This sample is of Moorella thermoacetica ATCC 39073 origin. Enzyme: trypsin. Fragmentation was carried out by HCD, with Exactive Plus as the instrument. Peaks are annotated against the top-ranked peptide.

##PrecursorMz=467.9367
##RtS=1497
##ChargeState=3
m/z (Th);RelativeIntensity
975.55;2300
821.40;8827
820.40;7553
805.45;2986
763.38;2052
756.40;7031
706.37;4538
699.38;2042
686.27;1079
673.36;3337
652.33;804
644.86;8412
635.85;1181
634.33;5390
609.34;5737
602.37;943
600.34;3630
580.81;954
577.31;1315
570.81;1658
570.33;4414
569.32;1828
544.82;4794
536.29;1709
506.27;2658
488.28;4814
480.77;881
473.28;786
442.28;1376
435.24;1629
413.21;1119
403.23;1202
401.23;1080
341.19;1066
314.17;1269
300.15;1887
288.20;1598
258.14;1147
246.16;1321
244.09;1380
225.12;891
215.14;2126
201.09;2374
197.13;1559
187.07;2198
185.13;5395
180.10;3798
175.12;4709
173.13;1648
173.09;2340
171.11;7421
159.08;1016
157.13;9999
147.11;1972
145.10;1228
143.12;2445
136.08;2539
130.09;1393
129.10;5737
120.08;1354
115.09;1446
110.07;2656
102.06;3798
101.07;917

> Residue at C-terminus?
K, that is, lysine.

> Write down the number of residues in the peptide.
Its length is 12 residues.

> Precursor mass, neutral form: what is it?
Neutral mass: 1400.788 Da; formula: (m/z − 1.00728) × 3.

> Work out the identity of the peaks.
147.11 y1 | 413.21 y3 | 569.32 y4 | 706.37 y5 | 805.45 y6 | 403.23 y6^2 | 975.55 y8 | 488.28 y8^2 | 544.82 y9^2 | 609.34 y10^2 | 644.86 y11^2 | 185.13 b2 | 314.17 b3 | 129.10 y1-H2O | 130.09 y1-NH3 | 258.14 y2-H2O | 600.34 y10-H2O^2 | 635.85 y11-H2O^2 | 157.13 a2 | 102.06 imm. E | 110.07 imm. H

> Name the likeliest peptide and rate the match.
LAELGLVHRHEK, 0.99
Further peaks fit a co-eluting peptide: IGEGAAM(ox)IR/2 at m/z 467.24, with 171.11 b2 | 175.12 y1 | 288.20 y2 | 300.15 b3 | 435.24 y3 | 506.27 y4 | 577.31 y5 | 634.33 y6 | 763.38 y7 | 820.40 y8